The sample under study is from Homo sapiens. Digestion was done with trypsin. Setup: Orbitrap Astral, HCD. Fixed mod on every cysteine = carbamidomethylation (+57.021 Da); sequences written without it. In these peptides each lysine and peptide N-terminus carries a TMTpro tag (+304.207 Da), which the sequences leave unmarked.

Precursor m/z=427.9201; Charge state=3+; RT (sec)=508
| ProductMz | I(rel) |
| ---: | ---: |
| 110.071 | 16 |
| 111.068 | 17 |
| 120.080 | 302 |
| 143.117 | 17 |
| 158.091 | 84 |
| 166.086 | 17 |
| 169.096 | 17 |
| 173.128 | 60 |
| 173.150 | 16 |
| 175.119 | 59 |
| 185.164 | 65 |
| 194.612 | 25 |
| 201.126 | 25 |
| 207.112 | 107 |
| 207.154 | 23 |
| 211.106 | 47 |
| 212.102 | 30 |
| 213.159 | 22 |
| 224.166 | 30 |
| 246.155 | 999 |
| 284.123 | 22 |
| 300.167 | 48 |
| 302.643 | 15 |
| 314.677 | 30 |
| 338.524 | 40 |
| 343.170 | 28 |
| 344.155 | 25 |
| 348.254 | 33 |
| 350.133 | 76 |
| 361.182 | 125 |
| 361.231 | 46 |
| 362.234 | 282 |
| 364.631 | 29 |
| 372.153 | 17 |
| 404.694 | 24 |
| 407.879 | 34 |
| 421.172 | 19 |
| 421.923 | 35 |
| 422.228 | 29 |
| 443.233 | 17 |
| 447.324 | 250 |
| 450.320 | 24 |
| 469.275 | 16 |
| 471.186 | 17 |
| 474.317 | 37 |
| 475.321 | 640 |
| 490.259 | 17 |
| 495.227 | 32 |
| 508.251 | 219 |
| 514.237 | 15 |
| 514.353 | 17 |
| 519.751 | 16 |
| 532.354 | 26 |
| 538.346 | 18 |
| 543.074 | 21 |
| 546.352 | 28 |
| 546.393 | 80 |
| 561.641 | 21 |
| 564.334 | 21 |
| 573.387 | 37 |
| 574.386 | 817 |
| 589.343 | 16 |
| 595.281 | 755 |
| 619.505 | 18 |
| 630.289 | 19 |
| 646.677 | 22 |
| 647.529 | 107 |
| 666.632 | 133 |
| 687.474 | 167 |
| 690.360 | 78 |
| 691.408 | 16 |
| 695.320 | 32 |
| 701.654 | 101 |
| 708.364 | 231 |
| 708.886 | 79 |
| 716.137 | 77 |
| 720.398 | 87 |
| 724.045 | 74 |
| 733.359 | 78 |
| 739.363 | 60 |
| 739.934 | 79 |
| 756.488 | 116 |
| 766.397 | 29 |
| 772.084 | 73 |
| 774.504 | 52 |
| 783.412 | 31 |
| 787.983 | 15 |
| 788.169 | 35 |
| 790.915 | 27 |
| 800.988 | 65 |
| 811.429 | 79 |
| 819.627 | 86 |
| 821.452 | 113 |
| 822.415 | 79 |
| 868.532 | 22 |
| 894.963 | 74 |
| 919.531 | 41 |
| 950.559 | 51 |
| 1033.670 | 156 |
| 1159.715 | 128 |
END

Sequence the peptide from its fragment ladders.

Neutral mass 1280.738 Da (precursor m/z 427.9201, 3+).

Take water plus a proton (19.018) as the start and read the y series from the C-terminus:
y1 175.119: +156.101 = R
y2 246.155: +71.036 = A
y3 361.182: +115.027 = D
y4 508.251: +147.069 = F
y5 595.281: +87.030 = S
y6 708.364: +113.083 = L/I
Subtract the last y ion from the whole peptide (MH+): 573.38 = a gap consistent with L/I + R, after taking off the terminal +304.21

Take a proton (1.007) as the start and read the b series from the N-terminus:
b1 362.234: +361.227 = G with the terminal +304.21
b2 475.321: +113.087 = L/I
b3 574.386: +99.065 = V
b4 687.474: +113.088 = L/I
b5 774.504: +87.030 = S

Match = GIVISFDAR, mass (calc.) = 1280.741 Da. Note that the steps do not separate L from I.

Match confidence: 0.99
Fragment assignments: 175.12 [y1], 246.16 [y2], 361.18 [y3], 508.25 [y4], 595.28 [y5], 708.36 [y6], 362.23 [b1], 475.32 [b2], 574.39 [b3], 687.47 [b4], 774.50 [b5], 158.09 [y1-NH3], 343.17 [y3-H2O], 344.16 [y3-NH3], 690.36 [y6-H2O], 756.49 [b5-H2O], 447.32 [a2], 546.39 [a3], 421.92 [precursor-H2O 3+], 185.16 [int. IV-CO], 213.16 [int. IV], 350.13 [int. SFD], 421.17 [int. SFDA], 120.08 [imm(F)]